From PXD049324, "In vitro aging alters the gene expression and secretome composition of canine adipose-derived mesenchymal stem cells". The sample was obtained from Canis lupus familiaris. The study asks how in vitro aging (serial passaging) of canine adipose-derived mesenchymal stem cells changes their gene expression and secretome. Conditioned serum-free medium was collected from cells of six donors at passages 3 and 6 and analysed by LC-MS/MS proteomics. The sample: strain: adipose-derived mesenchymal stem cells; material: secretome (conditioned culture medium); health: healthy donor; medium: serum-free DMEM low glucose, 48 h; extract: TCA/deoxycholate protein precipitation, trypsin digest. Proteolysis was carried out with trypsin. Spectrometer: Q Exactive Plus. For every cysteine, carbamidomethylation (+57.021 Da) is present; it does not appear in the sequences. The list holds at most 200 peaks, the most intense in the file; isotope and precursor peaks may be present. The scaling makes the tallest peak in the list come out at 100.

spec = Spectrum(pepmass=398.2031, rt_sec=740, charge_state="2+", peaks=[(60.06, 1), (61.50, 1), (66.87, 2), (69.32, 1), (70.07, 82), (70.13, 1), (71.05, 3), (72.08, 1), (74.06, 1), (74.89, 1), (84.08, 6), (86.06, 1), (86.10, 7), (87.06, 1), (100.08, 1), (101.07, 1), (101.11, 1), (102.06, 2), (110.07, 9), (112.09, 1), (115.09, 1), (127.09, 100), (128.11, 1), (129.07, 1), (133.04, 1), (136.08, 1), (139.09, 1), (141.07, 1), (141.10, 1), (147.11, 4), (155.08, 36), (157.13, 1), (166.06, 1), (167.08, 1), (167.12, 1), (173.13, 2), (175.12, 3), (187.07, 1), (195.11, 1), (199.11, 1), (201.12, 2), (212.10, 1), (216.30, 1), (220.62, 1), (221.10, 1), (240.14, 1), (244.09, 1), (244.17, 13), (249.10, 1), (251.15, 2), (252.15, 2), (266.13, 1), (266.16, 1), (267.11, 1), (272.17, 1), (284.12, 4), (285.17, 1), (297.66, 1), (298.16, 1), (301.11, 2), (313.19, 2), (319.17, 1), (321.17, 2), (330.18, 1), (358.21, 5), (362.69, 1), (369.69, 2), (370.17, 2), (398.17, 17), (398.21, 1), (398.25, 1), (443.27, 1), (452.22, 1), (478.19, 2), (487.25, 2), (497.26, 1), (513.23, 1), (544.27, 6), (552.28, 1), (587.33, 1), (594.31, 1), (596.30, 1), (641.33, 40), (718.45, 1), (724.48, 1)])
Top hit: GPPGENPK
Match confidence: secure
Modifications: none; Elemental formula: C34H54N10O12; Cleavages seen: 7 of 7; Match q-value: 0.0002; From protein: Insulin-like growth factor-binding protein 6 (IGFBP6, A0A8P0NSQ8); Species: Canis lupus; Order not fixed by the main ion series: none
Identified fragments: 70.07 (immonium P); 84.08 (immonium K-NH3); 87.06 (immonium N); 101.11 (immonium K); 102.06 (immonium E); 127.09 (a2); 147.11 (y1); 155.08 (b2); 167.12 (int(PP-CO)); 187.07 (int(GE)); 195.11 (int(PP)); 212.10 (int(NP)); 244.09 (int(EN)); 244.17 (y2); 284.12 (int(PGE)); 301.11 (int(GEN)); 321.17 (y6++); 358.21 (y3); 369.69 (y7++); 398.17 (int(PGEN)); 487.25 (y4); 544.27 (y5); 641.33 (y6)